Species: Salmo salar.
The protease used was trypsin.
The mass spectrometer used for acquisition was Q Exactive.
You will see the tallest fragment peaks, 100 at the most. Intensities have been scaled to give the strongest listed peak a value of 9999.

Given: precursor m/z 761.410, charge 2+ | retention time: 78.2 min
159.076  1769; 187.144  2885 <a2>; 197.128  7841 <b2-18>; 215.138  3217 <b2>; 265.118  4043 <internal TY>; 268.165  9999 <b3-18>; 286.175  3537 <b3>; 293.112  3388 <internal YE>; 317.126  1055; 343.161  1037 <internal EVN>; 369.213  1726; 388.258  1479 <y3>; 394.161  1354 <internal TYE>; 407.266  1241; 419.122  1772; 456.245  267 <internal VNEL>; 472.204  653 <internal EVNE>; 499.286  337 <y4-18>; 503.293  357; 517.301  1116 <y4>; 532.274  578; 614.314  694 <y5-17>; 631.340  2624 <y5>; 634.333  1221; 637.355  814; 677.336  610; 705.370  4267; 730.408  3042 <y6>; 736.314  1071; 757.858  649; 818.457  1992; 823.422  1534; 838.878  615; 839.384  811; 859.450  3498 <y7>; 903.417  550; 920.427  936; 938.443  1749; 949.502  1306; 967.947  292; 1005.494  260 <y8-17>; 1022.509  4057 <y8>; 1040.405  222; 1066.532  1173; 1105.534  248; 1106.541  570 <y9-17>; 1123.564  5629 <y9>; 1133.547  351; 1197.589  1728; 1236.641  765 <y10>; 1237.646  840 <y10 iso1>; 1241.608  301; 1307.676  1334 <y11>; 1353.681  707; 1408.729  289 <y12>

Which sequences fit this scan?
ITALTYEVNELQK
Chance of being right: 0.99

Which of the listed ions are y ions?
y3, y4, y5, y6, y7, y8, y9, y10, y11 and y12.

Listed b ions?
b2 and b3.

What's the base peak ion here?
m/z 268.165, ion b3-18, the first 3 residues (ITA), charge 1+ after loss of water.

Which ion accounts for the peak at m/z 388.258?
m/z 388.258 is identified as y3, representing the last 3 residues (LQK), charge 1+.